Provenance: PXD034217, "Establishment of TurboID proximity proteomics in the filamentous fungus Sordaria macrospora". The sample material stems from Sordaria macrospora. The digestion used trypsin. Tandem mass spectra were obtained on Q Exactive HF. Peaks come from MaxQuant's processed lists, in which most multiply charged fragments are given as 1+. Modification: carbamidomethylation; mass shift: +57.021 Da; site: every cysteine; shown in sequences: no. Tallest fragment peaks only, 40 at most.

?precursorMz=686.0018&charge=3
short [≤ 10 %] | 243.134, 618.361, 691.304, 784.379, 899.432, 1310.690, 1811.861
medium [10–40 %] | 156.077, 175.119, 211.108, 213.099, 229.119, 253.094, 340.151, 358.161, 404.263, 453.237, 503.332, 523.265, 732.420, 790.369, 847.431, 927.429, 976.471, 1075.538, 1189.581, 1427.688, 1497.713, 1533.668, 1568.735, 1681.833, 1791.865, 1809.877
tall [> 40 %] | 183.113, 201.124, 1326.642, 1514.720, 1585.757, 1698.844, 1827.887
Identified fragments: 175.119: y1 +R | 404.263: y3 +TK | 503.332: y4 +V | 618.361: y5 +D | 847.431: y7 +DN | 976.471: y8 +E | 1075.538: y9 +V | 1189.581: y10 +N | 1326.642: y11 +H | 1427.688: y12 +T | 1514.720: y13 +S | 1585.757: y14 +A | 1698.844: y15 +L | 1827.887: y16 +E | 229.119: b2 +EV | 358.161: b3 +E | 1568.735: y14-NH3 | 784.379: y14-H2O^2 | 1809.877: y16-H2O | 211.108: b2-H2O | 340.151: b3-H2O | 453.237: b4-H2O | 201.124: a2 | 243.134: int EL
Likeliest peptide: EVELASTHNVEDNDVTKR (0.99)
Backbone bonds with an ion: 14 of 17; Observed mass: 2054.984 Da; Order taken from the database: E1-V2, D12-N13, T16-K17